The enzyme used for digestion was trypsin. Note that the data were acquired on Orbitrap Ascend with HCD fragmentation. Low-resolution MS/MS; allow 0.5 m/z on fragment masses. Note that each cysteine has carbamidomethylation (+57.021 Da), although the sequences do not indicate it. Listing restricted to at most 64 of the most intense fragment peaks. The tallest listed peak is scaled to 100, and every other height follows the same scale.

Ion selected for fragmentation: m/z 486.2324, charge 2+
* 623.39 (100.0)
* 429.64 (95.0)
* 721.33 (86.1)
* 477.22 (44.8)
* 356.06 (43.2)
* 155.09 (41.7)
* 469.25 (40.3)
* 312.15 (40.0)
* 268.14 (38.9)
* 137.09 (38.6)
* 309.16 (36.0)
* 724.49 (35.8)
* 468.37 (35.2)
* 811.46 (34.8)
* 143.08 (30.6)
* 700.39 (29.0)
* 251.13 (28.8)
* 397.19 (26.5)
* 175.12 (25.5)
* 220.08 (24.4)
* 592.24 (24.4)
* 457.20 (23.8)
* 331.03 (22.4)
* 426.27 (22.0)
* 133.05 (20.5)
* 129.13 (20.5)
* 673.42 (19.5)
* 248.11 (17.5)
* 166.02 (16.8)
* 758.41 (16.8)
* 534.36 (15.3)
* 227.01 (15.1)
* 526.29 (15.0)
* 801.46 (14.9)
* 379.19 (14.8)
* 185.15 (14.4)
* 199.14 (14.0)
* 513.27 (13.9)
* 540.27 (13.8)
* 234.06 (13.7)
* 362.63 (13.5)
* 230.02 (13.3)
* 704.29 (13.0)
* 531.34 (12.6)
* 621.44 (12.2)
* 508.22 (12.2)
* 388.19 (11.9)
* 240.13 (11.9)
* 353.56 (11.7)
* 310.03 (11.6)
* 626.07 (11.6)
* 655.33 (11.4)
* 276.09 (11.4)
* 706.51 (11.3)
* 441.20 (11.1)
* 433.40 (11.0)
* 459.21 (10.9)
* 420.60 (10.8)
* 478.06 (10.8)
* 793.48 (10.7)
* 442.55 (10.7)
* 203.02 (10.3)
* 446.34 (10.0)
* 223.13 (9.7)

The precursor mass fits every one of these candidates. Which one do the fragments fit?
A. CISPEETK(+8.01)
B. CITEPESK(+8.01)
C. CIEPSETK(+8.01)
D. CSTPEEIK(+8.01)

Candidate D, CSTPEEIK(+8.01). For the b and y ions, the match counts are 2 for A, 3 for B, 2 for C and 12 for D.

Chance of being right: 0.99
Assigned peaks: 133.05 (a1) | 137.09 (y1-18) | 155.09 (y1) | 220.08 (a2) | 230.02 (b2-18) | 248.11 (b2) | 268.14 (y2) | 312.15 (y5^2+) | 331.03 (b3-18) | 379.19 (y3-18) | 397.19 (y3) | 446.34 (b4) | 477.22 (precursor-18^2+) | 526.29 (y4) | 623.39 (y5) | 704.29 (b6) | 724.49 (y6) | 811.46 (y7)